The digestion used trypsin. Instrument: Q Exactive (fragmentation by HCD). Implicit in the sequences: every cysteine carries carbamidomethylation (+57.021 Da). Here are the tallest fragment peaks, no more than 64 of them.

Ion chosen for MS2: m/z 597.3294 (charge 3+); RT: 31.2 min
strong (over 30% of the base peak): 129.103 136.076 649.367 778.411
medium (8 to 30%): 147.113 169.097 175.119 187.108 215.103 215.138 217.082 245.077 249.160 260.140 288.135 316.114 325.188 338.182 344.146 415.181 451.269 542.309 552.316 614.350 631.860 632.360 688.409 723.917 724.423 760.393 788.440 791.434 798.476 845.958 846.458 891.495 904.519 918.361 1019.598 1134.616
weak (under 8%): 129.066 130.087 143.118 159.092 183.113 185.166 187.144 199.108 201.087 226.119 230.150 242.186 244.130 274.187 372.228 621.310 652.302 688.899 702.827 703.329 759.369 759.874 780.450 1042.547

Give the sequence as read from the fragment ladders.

Precursor (3+) at m/z 597.3294: neutral mass 1788.966 Da.

y series read C-terminus first; origin at water plus a proton (19.018):
y1 175.119: +156.101 = R
y2 338.182: +163.063 = Y
y3 451.269: +113.087 = L/I
y4 552.316: +101.047 = T
y5 649.367: +97.051 = P
y6 778.411: +129.044 = E
y7 891.495: +113.084 = L/I
y8 1019.598: +128.103 = K
y9 1134.616: +115.018 = D
What is left from the last y ion to MH+: 655.36 = an unassigned stretch

Take a proton (1.007) as the start and read the b series from the N-terminus:
b2 215.103: +214.096 = a gap that may be D + V (this step gives no order)
b3 344.146: +129.043 = E
b4 415.181: +71.035 = A

Joining the ladders at b 415.181 and y 1134.616: 241.18 = a gap that may be K + L/I (this step gives no order)

So far the sequence reads [214.096 Da]EA[241.18 Da]DKLEPTLYR, with masses in place of the unread parts. L is written for L/I.

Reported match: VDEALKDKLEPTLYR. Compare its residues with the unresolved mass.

The gap of 214.096 is VD, calculated 214.095.
The gap of 241.18 is LK, calculated 241.179.
Peptide mass: 1788.962 Da (calculated).

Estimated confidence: 99%
Peak identities:
136.08 → Y immonium
175.12 → y1
187.11 → a2
187.14 → internal TL-CO
199.11 → internal PT
201.09 → internal EA
215.10 → b2
215.14 → internal TL
217.08 → internal DE-CO
242.19 → internal LK
244.13 → internal KD
245.08 → internal DE
316.11 → internal DEA
325.19 → y5++
338.18 → y2
344.15 → b3
415.18 → b4
451.27 → y3
552.32 → y4
631.86 → y10++
632.36 → y10++ iso1
649.37 → y5
688.41 → y11++
723.92 → y12++
724.42 → y12++ iso1
760.39 → y6-H2O
778.41 → y6
788.44 → y13++
845.96 → y14++
846.46 → y14++ iso1
891.50 → y7
1019.60 → y8
1134.62 → y9